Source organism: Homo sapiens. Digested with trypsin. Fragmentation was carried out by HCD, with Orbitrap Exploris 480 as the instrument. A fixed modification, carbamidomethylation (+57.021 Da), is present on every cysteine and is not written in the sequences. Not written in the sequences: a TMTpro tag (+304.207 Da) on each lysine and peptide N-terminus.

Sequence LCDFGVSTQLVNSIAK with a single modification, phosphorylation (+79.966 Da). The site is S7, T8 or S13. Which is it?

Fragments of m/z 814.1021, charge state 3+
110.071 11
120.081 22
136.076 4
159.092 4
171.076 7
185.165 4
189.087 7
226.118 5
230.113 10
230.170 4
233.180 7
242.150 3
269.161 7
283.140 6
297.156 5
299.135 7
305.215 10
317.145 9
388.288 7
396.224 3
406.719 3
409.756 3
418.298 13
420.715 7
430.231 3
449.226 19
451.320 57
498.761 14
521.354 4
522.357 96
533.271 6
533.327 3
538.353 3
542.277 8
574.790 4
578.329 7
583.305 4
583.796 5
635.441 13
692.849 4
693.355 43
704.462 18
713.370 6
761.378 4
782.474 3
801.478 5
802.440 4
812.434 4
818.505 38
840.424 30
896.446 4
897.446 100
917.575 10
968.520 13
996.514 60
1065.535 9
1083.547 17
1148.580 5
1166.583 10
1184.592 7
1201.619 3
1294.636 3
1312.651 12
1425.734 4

The modification is assigned to S13: LCDFGVSTQLVNS(ph)IAK. A modification at S13 accounts for b8 at 1184.592, b9 at 1312.651 and b10 at 1425.734, whereas one at T8 does not. b7 at 1083.547, b8 at 1184.592 and b9 at 1312.651 will fit S13 but will not fit S7.

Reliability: secure, 99%
Fragment assignments:
897.45 → b5
522.36 → y2
996.51 → b6
451.32 → y1
693.36 → b3
818.51 → y5-H3PO4
840.42 → b4
120.08 → Imm-F
704.46 → y4-H3PO4
1083.55 → b7
418.30 → b1
968.52 → a6
635.44 → y3
1312.65 → b9
305.22 → tag ion
230.11 → internal-TQ
917.58 → y6-H3PO4
1166.58 → b8-H2O
317.15 → internal-STQ
1065.54 → b7-H2O
578.33 → b2
189.09 → internal-ST
299.14 → internal-STQ-H2O
1184.59 → b8
171.08 → internal-ST-H2O
812.43 → a4
1425.73 → b10
802.44 → y4
430.23 → internal-STQL
242.15 → internal-QL
1294.64 → b9-H2O
409.76 → y5-H3PO4++